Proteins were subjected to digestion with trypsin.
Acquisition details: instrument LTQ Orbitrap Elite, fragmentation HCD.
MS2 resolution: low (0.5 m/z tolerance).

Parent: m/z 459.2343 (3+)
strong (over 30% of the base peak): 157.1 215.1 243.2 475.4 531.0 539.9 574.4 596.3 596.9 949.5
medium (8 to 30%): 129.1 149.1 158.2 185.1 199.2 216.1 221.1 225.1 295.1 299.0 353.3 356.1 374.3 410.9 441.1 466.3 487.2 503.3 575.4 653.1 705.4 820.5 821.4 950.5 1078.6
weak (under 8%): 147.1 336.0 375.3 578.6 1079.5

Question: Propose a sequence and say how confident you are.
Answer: ALIEEDMAEARK (99%)

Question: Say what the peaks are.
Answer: 147.1 is y1, 374.3 is y3, 503.3 is y4, 574.4 is y5, 705.4 is y6, 353.3 is y6++, 820.5 is y7, 410.9 is y7++, 949.5 is y8, 475.4 is y8++, 1078.6 is y9, 539.9 is y9++, 596.3 is y10++, 653.1 is y11++, 185.1 is b2, 336.0 is b6++, 129.1 is y1-H2O, 466.3 is y8-H2O++, 531.0 is y9-H2O++, 157.1 is a2, 375.3 is y3 13C, 575.4 is y5 13C, 821.4 is y7 13C, 950.5 is y8 13C, 1079.5 is y9 13C

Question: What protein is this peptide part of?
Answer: DSBA-like thioredoxin domain protein (DVU_0034, Q72G27, Nitratidesulfovibrio vulgaris), residues 210 to 221.